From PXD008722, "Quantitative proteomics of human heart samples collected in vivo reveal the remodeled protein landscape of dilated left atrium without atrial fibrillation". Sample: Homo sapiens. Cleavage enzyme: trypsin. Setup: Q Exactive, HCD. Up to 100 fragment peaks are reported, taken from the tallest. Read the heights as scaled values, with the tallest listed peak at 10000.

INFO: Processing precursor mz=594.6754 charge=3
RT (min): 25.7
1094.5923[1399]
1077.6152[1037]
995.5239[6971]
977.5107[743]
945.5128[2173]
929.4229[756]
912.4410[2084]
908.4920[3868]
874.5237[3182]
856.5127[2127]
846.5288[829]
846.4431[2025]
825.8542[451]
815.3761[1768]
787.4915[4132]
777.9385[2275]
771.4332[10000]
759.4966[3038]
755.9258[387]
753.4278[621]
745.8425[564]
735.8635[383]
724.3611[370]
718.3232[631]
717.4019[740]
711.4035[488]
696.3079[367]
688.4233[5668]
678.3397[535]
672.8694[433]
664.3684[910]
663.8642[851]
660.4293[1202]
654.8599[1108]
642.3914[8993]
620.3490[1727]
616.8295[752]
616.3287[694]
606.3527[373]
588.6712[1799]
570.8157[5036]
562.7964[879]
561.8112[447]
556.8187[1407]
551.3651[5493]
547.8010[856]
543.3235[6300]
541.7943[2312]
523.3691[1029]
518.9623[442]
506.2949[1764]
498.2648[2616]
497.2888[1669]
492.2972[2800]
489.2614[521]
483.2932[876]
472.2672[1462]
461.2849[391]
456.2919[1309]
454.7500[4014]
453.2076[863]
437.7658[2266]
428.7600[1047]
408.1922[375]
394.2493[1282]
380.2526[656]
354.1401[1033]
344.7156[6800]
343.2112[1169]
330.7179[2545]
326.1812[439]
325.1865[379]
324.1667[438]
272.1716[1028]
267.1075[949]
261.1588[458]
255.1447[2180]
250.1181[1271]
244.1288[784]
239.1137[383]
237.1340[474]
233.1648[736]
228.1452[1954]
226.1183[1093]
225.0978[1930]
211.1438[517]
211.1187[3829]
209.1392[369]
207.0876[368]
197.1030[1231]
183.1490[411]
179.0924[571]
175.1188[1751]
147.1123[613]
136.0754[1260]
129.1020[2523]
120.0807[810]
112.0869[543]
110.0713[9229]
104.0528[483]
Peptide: ARPILHVSHEVSIAPR
Reliability: 99%
Calculated monoisotopic mass: 1781.0060 Da | Precursor mass error: -0.9 ppm | Species: Homo sapiens | Observed mass: 1781.004 Da | Order taken from the database: A1-R2, P3-I4
Annotation:
immonium H 110.0713
immonium R-NH3 112.0869
y1 175.1188
int PI-CO 183.1490
int SH-CO 197.1030
int SH-H2O 207.0876
int HV-CO 209.1392
b2-NH3 211.1187
int PI 211.1438
int SH 225.0978
b2 228.1452
int HV 237.1340
int HE-CO 239.1137
y2-NH3 255.1447
int HE 267.1075
y2 272.1716
int HVS 324.1667
y3-NH3 326.1812
y3 343.2112
b6++ 344.7156
int SHE 354.1401
b7++ 394.2493
b8-H2O++ 428.7600
b8++ 437.7658
int VSHE 453.2076
y8++ 454.7500
y4 456.2919
int PILH 461.2849
y9-H2O++ 489.2614
b9-H2O++ 497.2888
y9++ 498.2648
b9++ 506.2949
y14+++ 518.9623
a5 523.3691
y5 543.3235
y10++ 547.8010
b5 551.3651
b10-H2O++ 561.8112
b10++ 570.8157
parent-H2O+++ 588.6712
y11++ 616.3287
y11++ isotope 616.8295
b11++ 620.3490
y6 642.3914
b12-H2O++ 654.8599
a6 660.4293
b12++ 663.8642
b12++ isotope 664.3684
y12++ 672.8694
b6 688.4233
b13-H2O++ 711.4035
y7-H2O 753.4278
b14++ 755.9258
a7 759.4966
y7 771.4332
y14++ 777.9385
b7 787.4915
a8 846.5288
b8-H2O 856.5127
b8 874.5237
y8 908.4920
y9-H2O 977.5107
y9 995.5239
y10 1094.5923